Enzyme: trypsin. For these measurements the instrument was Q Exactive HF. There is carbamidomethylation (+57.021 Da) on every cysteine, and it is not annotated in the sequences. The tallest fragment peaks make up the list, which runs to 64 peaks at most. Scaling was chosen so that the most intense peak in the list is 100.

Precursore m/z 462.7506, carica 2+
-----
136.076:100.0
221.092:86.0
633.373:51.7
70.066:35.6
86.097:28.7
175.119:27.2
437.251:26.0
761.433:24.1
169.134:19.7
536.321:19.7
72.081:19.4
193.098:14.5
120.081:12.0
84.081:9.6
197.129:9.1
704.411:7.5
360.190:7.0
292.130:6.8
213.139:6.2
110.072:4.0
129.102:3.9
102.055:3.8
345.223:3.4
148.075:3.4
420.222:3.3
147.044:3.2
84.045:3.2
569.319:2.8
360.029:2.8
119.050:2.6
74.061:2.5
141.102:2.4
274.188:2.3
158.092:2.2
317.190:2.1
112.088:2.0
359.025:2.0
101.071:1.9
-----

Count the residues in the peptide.
8 residues.

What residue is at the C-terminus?
That is arginine (R).

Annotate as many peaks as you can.
y1 at 175.119, y2 at 274.188, y3 at 437.251, y4 at 536.321, y5 at 633.373, y5^2 at 317.190, y6 at 704.411, y7 at 761.433, b2 at 221.092, b3 at 292.130, y1-NH3 at 158.092, y3-NH3 at 420.222, a2 at 193.098, int(PV-CO) at 169.134, int(PV) at 197.129, int(PVY) at 360.190, imm(P) at 70.066, imm(V) at 72.081, imm(R-NH3) at 112.088, imm(Y) at 136.076

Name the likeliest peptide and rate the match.
YGAPVYVR, almost certain, 99%

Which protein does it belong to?
4-hydroxy-3-methylbut-2-enyl diphosphate reductase (ispH, A0A2T7W7T4, Microbacterium testaceum), residues 50 to 57 (shared; other genes: 2).